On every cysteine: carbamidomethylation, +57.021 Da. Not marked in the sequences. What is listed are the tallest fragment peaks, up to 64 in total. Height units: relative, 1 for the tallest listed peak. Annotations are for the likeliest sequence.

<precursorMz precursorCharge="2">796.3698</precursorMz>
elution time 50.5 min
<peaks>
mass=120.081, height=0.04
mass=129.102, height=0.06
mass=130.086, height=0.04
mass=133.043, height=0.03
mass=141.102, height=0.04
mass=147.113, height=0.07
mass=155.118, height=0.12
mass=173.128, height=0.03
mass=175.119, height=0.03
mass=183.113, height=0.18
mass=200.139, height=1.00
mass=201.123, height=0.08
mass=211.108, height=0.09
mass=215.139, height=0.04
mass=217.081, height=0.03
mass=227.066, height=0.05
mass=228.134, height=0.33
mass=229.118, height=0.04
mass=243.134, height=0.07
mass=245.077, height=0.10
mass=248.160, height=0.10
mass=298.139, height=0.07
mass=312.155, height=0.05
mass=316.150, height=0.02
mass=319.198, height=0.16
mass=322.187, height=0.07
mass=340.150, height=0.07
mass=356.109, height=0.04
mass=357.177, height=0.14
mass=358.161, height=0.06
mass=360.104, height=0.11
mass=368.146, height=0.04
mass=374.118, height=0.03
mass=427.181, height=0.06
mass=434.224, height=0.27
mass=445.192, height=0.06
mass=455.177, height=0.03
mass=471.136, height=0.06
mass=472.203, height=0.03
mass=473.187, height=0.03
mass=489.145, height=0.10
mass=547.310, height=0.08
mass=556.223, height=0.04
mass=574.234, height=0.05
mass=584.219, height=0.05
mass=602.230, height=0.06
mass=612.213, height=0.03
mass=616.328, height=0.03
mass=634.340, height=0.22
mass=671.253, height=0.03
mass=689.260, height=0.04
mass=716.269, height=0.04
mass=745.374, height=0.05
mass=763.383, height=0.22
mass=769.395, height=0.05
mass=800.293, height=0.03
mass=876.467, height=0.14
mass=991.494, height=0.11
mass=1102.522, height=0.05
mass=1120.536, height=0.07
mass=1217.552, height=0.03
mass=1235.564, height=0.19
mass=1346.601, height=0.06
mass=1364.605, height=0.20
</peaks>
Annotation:
- 147.11: y1 +K
- 248.16: y2 +T
- 319.20: y3 +A
- 434.22: y4 +D
- 547.31: y5 +I
- 634.34: y6 +S
- 763.38: y7 +E
- 876.47: y8 +I
- 991.49: y9 +D
- 1120.54: y10 +E
- 1235.56: y11 +D
- 1364.61: y12 +E
- 228.13: b2 +NL
- 357.18: b3 +E
- 472.20: b4 +D
- 716.27: b6 +ED
- 129.10: y1-H2O
- 130.09: y1-NH3
- 616.33: y6-H2O
- 745.37: y7-H2O
- 1102.52: y10-H2O
- 1217.55: y11-H2O
- 1346.60: y12-H2O
- 211.11: b2-NH3
- 340.15: b3-NH3
- 455.18: b4-NH3
- 584.22: b5-NH3
- 200.14: a2
- 173.13: internal SI-CO
- 183.11: internal SI-H2O
- 201.12: internal SI
- 215.14: internal LE-CO
- 217.08: internal ES
- 227.07: internal ED-H2O
- 229.12: internal DI
- 243.13: internal LE
- 245.08: internal ED
- 298.14: internal SID-H2O
- 316.15: internal SID
- 356.11: internal EDE-H2O
- 358.16: internal LED
- 360.10: internal DED
- 374.12: internal EDE
- 445.19: internal DIES
- 473.19: internal DEDI
- 489.15: internal EDED
Peptide: NLEDEDIESIDATK (99%)
Mods: none | Precursor mass error: -0.6 ppm | Explained intensity: 85% | Backbone bonds with an ion: 12 of 13 | Protein: Endoplasmic reticulum resident protein 27 (ERP27, Q96DN0) | Measured neutral mass: 1590.725 Da

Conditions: The sample derives from Homo sapiens. Sample details: clinical group: histologically normal; time: adult; material: pancreas; extract: basic reversed-phase peptide fractionation; method: basic reversed-phase fractionation, LTQ Orbitrap Elite; fraction: 11. Fragmented by HCD.